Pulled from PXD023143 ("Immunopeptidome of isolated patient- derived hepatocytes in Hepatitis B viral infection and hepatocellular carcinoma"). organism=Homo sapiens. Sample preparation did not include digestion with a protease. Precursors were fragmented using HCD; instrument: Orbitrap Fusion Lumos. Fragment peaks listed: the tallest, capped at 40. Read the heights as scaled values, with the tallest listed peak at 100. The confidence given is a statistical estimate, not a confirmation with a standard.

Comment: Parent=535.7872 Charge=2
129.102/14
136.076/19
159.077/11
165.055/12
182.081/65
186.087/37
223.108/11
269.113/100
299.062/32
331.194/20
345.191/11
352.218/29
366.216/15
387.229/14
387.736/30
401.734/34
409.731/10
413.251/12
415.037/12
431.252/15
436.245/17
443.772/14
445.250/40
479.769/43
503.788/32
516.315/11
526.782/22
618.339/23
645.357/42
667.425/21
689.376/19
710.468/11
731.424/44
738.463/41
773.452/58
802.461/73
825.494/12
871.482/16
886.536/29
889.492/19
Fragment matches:
182.081  y1
269.113  y2
618.339  b5
731.424  b6
366.216  b6++
802.461  b7
401.734  b7++
889.492  b8
445.250  b8++
667.425  b6-CH4SO
738.463  b7-CH4SO
825.494  b8-CH4SO
871.482  b8-H2O
436.245  b8-H2O++
503.788  precursor-CH4SO++
526.782  precursor-H2O++
159.077  AS internal
136.076  imm(Y)
Peptide call: KRM(ox)SVLASY
Estimated confidence: 0.99
Precursor error: +0.8 ppm
Matched intensity: 55%
Organism: Homo sapiens
Residues the ladder does not order: K1-V5
Probable second peptide in the scan: GQIKEVERI/2 at m/z 536.31, with b2 186.087, y4 516.315, y5 645.357, y6 773.452, y7 886.536